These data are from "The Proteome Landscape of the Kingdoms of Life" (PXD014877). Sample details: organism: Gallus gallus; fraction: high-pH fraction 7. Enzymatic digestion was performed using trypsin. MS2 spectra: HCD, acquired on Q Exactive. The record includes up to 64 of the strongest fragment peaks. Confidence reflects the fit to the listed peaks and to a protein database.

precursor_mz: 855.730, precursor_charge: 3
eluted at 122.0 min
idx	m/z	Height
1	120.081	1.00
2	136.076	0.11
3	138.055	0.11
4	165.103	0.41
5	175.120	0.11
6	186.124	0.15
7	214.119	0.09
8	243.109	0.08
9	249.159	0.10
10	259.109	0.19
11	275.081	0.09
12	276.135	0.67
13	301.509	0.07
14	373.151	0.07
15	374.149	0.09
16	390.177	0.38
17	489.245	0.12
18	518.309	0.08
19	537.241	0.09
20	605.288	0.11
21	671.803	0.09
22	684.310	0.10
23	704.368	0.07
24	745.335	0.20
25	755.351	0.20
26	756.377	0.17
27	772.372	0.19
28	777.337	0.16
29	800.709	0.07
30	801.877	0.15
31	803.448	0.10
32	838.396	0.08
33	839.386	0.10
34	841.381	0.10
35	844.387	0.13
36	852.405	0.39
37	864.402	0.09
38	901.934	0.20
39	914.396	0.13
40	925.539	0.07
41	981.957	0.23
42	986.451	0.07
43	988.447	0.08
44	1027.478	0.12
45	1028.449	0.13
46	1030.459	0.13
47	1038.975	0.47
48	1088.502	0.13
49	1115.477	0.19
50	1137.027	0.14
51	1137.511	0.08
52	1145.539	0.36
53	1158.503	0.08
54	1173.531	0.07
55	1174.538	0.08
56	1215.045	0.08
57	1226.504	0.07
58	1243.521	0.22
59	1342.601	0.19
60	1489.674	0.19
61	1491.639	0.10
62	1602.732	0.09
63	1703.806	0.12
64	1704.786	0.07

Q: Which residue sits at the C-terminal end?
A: It is arginine (R).

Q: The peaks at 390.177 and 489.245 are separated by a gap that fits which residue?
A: The residue mass of valine (V) is 99.068, which matches the gap of 99.068.

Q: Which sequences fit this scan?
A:
- FQNVNC[Carbamidomethyl]VTLFVQSNHGDEEATR - high, 99%

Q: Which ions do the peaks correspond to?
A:
| m/z | ion |
|---|---|
| 120.08 | F immonium |
| 165.10 | y3-H2O 2+ |
| 175.12 | y1 |
| 186.12 | internal NV-CO |
| 214.12 | internal NV |
| 243.11 | internal QN |
| 259.11 | b2-NH3 |
| 275.08 | internal NC[Carbamidomethyl] |
| 276.14 | b2 |
| 373.15 | b3-NH3 |
| 374.15 | internal VNC[Carbamidomethyl] |
| 390.18 | b3 |
| 489.25 | b4 |
| 605.29 | y5 |
| 671.80 | y12 2+ |
| 745.34 | y13 2+ |
| 777.34 | y7 |
| 801.88 | y14 2+ |
| 844.39 | b7-H2O |
| 852.41 | y15 2+ |
| 901.93 | y16 2+ |
| 914.40 | y8 |
| 981.96 | y17 2+ |
| 1028.45 | y9 |
| 1030.46 | y18-NH3 2+ |
| 1038.98 | y18 2+ |
| 1088.50 | y19 2+ |
| 1115.48 | y10 |
| 1137.03 | y20-NH3 2+ |
| 1145.54 | y20 2+ |
| 1226.50 | y11-NH3 |
| 1243.52 | y11 |
| 1342.60 | y12 |
| 1489.67 | y13 |
| 1602.73 | y14 |
| 1703.81 | y15 |

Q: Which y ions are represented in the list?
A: y1, y5, y7, y8, y9, y10, y11, y12, y13, y14, y15, y16, y17, y18, y19 and y20.